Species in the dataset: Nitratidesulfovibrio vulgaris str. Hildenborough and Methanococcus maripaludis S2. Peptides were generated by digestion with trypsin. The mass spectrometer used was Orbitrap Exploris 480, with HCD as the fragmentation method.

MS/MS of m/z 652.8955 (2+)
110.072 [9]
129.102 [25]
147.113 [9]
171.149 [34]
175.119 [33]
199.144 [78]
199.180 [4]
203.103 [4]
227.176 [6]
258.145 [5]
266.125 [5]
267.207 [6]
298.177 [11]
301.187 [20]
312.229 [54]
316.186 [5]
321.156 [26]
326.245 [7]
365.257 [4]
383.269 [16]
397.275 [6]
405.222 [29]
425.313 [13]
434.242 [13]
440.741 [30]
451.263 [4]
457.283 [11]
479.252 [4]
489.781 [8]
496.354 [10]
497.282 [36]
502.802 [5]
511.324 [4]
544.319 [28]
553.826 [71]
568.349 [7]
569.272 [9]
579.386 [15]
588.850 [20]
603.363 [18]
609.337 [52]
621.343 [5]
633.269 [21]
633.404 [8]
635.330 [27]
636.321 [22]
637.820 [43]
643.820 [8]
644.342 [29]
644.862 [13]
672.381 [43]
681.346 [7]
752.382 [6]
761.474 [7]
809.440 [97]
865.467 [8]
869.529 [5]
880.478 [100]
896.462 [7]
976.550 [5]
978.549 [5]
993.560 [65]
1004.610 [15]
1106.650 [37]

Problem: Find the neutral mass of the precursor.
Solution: It is 1303.776 Da, since (m/z − 1.00728) × 2 gives that value.

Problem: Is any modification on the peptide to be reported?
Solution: No reportable modification.

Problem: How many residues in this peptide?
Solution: Number of residues: 12.

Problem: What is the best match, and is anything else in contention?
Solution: {"VVILAHQSRPGK": "99%"}

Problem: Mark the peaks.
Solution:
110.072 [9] [imm. H]
129.102 [25] [y1-H2O]
147.113 [9] [y1]
171.149 [34] [a2]
175.119 [33] [?]
199.144 [78] [b2]
199.180 [4] [int. IL-CO]
203.103 [4] [?]
227.176 [6] [int. IL]
258.145 [5] [?]
266.125 [5] [int. HQ]
267.207 [6] [?]
298.177 [11] [?]
301.187 [20] [y3]
312.229 [54] [b3]
316.186 [5] [?]
321.156 [26] [?]
326.245 [7] [int. VIL]
365.257 [4] [?]
383.269 [16] [?]
397.275 [6] [?]
405.222 [29] [y7++]
425.313 [13] [b4]
434.242 [13] [?]
440.741 [30] [y8++]
451.263 [4] [?]
457.283 [11] [y4]
479.252 [4] [?]
489.781 [8] [?]
496.354 [10] [b5]
497.282 [36] [y9++]
502.802 [5] [b9++]
511.324 [4] [?]
544.319 [28] [y5]
553.826 [71] [y10++]
568.349 [7] [?]
569.272 [9] [?]
579.386 [15] [?]
588.850 [20] [?]
603.363 [18] [y11++]
609.337 [52] [?]
621.343 [5] [?]
633.269 [21] [?]
633.404 [8] [b6]
635.330 [27] [?]
636.321 [22] [?]
637.820 [43] [?]
643.820 [8] [?]
644.342 [29] [?]
644.862 [13] [?]
672.381 [43] [y6]
681.346 [7] [?]
752.382 [6] [?]
761.474 [7] [b7]
809.440 [97] [y7]
865.467 [8] [?]
869.529 [5] [?]
880.478 [100] [y8]
896.462 [7] [?]
976.550 [5] [y9-NH3]
978.549 [5] [?]
993.560 [65] [y9]
1004.610 [15] [b9]
1106.650 [37] [y10]

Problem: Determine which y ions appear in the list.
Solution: y1, y3, y4, y5, y6, y7, y8, y9, y10 and y11.

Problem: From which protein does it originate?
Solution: Phosphoglycerate kinase (pgk, P62423, Methanococcus maripaludis), residues 55 to 66.

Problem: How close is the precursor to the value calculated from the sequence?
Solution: We calculate m/z 652.8935, so the error is +3.1 ppm.